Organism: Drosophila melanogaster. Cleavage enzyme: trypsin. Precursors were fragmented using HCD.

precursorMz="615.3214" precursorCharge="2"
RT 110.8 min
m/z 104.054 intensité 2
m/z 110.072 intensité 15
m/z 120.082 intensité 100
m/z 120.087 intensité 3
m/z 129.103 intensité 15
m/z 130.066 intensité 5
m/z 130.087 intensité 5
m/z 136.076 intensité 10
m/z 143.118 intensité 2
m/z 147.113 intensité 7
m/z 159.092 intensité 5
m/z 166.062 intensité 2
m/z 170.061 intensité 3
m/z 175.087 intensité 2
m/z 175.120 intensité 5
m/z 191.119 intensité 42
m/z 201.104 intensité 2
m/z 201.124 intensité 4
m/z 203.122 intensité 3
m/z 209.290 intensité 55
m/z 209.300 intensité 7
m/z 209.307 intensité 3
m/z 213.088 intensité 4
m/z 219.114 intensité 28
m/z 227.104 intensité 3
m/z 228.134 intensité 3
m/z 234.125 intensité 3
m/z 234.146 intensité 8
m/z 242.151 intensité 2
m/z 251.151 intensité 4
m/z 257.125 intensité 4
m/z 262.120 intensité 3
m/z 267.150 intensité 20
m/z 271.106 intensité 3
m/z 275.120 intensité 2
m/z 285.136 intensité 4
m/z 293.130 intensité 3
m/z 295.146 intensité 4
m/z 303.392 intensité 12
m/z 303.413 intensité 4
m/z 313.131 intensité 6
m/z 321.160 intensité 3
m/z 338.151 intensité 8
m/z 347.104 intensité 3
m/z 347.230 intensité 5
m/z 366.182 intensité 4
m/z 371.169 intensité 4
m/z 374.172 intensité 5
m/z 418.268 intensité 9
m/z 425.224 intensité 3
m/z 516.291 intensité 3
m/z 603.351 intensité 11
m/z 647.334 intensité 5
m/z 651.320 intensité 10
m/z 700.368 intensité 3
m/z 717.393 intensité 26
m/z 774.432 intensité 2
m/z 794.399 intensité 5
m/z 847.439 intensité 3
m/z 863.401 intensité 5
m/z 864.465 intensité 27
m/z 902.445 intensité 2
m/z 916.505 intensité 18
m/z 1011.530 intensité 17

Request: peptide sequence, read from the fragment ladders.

Given a precursor m/z of 615.3214 and a charge of 2+, the neutral mass equals 1228.628 Da.

Take water plus a proton (19.018) as the start and read the y series from the C-terminus:
y1 147.113: +128.095 = K
y2 234.146: +87.033 = S
y3 347.230: +113.084 = L/I
y4 418.268: +71.038 = A
y6 603.351: +185.083 = a gap, perhaps A + N, or G + Q
y7 717.393: +114.042 = N
y8 864.465: +147.072 = F
y9 1011.530: +147.065 = F
MH+ - last y ion: 218.11 = a gap, perhaps A + F

From the N-terminus, the b series, with one proton (1.007) as its origin:
b2 219.114: +218.107 = a gap, perhaps A + F
b3 366.182: +147.068 = F

From these steps alone: <gap 218.107>FFN<gap 185.083>ALSK. Mass does not tell L from I, so L stands for either.

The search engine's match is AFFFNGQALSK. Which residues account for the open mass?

218.107: AF, 218.106 by calculation
185.083: GQ, 185.080 by calculation
The whole peptide comes to 1228.624 Da, against 1228.628 measured.

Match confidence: almost certain, 99%
Fragment assignments: {"147.11": "y1 +K", "234.15": "y2 +S", "347.23": "y3 +L", "418.27": "y4 +A", "603.35": "y6 +GQ", "717.39": "y7 +N", "864.47": "y8 +F", "1011.53": "y9 +F", "219.11": "b2 +AF", "366.18": "b3 +F", "129.10": "y1-H2O", "130.09": "y1-NH3", "700.37": "y7-NH3", "847.44": "y8-NH3", "201.10": "b2-H2O", "191.12": "a2", "201.12": "internal LS", "234.13": "internal FN-CO", "257.13": "internal GQA", "262.12": "internal FN", "267.15": "internal FF-CO", "295.15": "internal FF", "371.17": "internal NGQA", "120.08": "imm. F"}